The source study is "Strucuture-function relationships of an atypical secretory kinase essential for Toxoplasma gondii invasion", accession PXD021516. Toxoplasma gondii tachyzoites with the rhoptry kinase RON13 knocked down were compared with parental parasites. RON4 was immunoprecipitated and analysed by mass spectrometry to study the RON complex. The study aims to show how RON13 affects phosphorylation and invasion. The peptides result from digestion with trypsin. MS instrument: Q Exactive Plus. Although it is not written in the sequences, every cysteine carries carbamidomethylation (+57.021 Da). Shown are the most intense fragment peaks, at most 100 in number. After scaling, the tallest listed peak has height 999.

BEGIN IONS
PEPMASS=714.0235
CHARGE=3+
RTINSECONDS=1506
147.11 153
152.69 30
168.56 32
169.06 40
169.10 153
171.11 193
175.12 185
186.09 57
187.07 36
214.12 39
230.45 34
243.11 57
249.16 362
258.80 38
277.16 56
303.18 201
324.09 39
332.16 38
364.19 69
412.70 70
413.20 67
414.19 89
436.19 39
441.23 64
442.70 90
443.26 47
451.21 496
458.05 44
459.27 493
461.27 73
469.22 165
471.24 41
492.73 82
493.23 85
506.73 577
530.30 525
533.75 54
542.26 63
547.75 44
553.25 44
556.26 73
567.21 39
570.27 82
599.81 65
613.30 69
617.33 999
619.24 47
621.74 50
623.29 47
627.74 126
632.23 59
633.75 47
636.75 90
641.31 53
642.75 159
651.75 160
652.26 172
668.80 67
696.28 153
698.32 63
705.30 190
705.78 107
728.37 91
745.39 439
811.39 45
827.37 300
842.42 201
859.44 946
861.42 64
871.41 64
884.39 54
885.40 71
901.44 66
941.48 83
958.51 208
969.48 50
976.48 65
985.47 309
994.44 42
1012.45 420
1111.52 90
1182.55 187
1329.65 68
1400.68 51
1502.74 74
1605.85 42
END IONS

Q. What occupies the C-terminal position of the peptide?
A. Arginine, i.e. R.

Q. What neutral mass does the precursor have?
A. Take the m/z, subtract 1.00728, multiply what remains by 3, and you get 2139.049 Da.

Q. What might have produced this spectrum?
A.
- AVPAYHTAGEGQVNQSAGVQR, almost certain, 99%

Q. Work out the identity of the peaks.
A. y1 at 175.12 | y2 at 303.18 | y4 at 459.27 | y5 at 530.30 | y6 at 617.33 | y7 at 745.39 | y8 at 859.44 | y9 at 958.51 | y13 at 1329.65 | y14 at 1400.68 | y17^2+ at 901.44 | y19^2+ at 985.47 | b2 at 171.11 | b12 at 1182.55 | b13^2+ at 641.31 | y7-NH3 at 728.37 | y7-H2O^2+ at 364.19 | y9-NH3 at 941.48 | y9-NH3^2+ at 471.24 | y16-NH3^2+ at 811.39 | y19-H2O^2+ at 976.48 | int. GE-H2O at 169.06 | int. PA at 169.10 | int. GQ at 186.09 | int. GE at 187.07 | int. VN at 214.12 | int. NQ at 243.11 | int. PAYH at 469.22

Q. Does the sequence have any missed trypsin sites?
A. The peptide contains none.

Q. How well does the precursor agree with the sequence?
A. +1.4 ppm, based on a calculated m/z of 714.0225.

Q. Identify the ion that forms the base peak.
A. m/z 617.33 represents y6, namely the last 6 residues (SAGVQR), charge 1+.

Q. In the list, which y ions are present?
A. y1, y2, y4, y5, y6, y7, y8, y9, y13, y14, y17 and y19.